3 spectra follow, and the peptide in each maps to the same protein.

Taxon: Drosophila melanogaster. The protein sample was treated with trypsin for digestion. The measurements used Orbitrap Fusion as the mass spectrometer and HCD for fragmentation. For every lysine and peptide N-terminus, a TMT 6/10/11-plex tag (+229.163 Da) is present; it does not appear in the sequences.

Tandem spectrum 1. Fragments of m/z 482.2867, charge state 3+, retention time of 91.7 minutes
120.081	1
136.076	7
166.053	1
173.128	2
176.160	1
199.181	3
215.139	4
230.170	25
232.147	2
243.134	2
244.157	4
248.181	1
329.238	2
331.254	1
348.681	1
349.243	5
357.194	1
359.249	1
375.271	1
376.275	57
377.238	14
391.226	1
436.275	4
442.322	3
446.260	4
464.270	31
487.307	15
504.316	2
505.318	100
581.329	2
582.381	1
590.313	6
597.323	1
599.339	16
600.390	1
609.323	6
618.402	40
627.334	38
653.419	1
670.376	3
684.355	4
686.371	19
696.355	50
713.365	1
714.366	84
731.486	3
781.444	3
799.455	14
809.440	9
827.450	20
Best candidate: FSYSLLEK - 0.99
Peaks accounted for: {"376.275": "y1", "505.318": "y2", "618.402": "y3", "731.486": "y4", "377.238": "b1", "464.270": "b2", "627.334": "b3", "714.366": "b4", "827.450": "b5", "359.249": "y1-17", "487.307": "y2-18", "244.157": "y2-18^2", "600.390": "y3-18", "446.260": "b2-18", "609.323": "b3-18", "696.355": "b4-18", "809.440": "b5-18", "349.243": "a1", "436.275": "a2", "599.339": "a3", "686.371": "a4", "799.455": "a5", "215.139": "LE-28 internal", "243.134": "LE internal", "120.081": "immonium F", "136.076": "immonium Y", "230.170": "intact tag"}

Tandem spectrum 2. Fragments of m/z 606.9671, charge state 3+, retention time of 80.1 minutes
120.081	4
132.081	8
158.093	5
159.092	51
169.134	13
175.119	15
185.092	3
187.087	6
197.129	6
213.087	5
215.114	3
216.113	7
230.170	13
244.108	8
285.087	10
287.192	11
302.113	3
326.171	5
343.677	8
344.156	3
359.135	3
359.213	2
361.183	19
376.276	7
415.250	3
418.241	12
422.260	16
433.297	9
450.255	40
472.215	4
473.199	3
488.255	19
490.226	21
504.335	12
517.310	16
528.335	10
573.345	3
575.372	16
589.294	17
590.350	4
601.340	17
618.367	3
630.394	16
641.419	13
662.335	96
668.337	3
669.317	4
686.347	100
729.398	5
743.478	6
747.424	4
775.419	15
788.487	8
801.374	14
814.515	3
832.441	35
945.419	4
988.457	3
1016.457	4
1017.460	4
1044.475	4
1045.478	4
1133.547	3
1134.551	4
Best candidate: GYPDLGWDPVEGER - 0.99
Peaks accounted for: {"175.119": "y1", "361.183": "y3", "490.226": "y4", "589.294": "y5", "686.347": "y6", "343.677": "y6^2", "801.374": "y7", "1044.475": "y9", "287.192": "b1", "450.255": "b2", "662.335": "b4", "775.419": "b5", "832.441": "b6", "1133.547": "b8", "158.093": "y1-17", "344.156": "y3-17", "472.215": "y4-18", "473.199": "y4-17", "668.337": "y6-18", "669.317": "y6-17", "422.260": "a2", "747.424": "a5", "169.134": "PV-28 internal", "185.092": "PD-28 internal", "197.129": "PV internal", "213.087": "PD internal", "216.113": "GW-28 internal", "244.108": "GW internal", "302.113": "WD internal", "326.171": "PDL internal", "359.135": "GWD internal", "159.092": "immonium W", "230.170": "intact tag", "1045.478": "y9 13C", "1134.551": "b8 13C"}

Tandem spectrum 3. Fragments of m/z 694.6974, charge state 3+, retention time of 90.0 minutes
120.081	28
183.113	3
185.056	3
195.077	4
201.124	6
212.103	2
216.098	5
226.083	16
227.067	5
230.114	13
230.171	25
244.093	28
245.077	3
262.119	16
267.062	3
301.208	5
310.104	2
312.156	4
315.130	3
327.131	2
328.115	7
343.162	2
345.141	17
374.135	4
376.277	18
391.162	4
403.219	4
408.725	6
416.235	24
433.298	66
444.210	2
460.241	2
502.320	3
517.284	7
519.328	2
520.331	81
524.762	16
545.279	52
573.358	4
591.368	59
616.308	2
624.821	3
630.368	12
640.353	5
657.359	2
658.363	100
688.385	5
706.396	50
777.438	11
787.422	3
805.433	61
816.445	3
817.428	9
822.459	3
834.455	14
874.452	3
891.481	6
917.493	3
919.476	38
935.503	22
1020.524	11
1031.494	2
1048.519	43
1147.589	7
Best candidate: ADELFNEVTQDASGK - 0.99
Peaks accounted for: {"376.277": "y1", "433.298": "y2", "520.331": "y3", "591.368": "y4", "706.396": "y5", "834.455": "y6", "935.503": "y7", "301.208": "b1", "416.235": "b2", "545.279": "b3", "658.363": "b4", "805.433": "b5", "919.476": "b6", "1048.519": "b7", "1147.589": "b8", "502.320": "y3-18", "573.358": "y4-18", "688.385": "y5-18", "816.445": "y6-18", "817.428": "y6-17", "408.725": "y6-18^2", "917.493": "y7-18", "640.353": "b4-18", "787.422": "b5-18", "1031.494": "b7-17", "517.284": "a3", "630.368": "a4", "777.438": "a5", "891.481": "a6", "1020.524": "a7", "183.113": "VT-18 internal", "201.124": "VT internal", "212.103": "TQ-18 internal", "216.098": "ASG internal", "226.083": "NE-18 internal", "227.067": "DE-18 internal", "230.114": "TQ internal", "244.093": "NE internal", "245.077": "DE internal", "262.119": "FN internal", "315.130": "QDA internal", "327.131": "TQD-18 internal", "343.162": "NEV internal", "345.141": "TQD internal", "391.162": "FNE internal", "444.210": "NEVT internal", "120.081": "immonium F", "230.171": "intact tag"}

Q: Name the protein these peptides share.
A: Ryanodine receptor (RyR, Q24498).